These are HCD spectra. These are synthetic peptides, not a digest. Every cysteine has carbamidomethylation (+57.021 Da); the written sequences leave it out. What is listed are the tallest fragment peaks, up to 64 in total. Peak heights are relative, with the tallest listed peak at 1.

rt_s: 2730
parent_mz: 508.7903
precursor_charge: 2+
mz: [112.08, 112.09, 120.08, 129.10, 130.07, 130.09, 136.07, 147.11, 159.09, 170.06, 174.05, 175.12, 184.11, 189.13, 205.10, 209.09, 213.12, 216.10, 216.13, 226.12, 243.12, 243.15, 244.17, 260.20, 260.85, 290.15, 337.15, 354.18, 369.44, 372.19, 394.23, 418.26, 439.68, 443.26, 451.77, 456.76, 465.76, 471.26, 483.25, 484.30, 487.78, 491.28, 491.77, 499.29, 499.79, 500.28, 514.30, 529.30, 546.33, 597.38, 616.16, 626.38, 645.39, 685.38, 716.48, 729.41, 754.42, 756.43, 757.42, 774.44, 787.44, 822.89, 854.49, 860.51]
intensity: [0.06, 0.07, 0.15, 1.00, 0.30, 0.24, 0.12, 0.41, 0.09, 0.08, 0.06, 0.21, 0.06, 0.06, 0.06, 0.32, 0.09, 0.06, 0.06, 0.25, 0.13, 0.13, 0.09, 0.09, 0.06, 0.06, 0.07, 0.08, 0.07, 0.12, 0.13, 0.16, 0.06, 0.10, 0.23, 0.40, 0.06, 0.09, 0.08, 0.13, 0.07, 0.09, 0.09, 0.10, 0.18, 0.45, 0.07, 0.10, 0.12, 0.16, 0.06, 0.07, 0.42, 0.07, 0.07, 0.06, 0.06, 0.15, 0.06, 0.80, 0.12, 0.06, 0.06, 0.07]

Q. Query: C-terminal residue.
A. K, lysine.

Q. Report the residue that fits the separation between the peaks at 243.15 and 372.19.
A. Gap 129.04: glutamate (E), residue mass 129.04.

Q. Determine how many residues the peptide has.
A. 9 residues in total.

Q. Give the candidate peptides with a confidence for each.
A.
#1 NKEVQGTLK (99%)

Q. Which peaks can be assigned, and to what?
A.
129.10 y(1)-H2O+
130.09 y(1)-NH3+
147.11 y(1)+
226.12 b(2)-NH3+
243.15 b(2)+
260.20 y(2)+
354.18 b(3)-H2O+
372.19 b(3)+
418.26 y(4)+
443.26 y(8)-NH3++
451.77 y(8)++
471.26 b(4)+
500.28 p-NH3++
529.30 y(5)-NH3+
546.33 y(5)+
645.39 y(6)+
756.43 y(7)-H2O+
757.42 y(7)-NH3+
774.44 y(7)+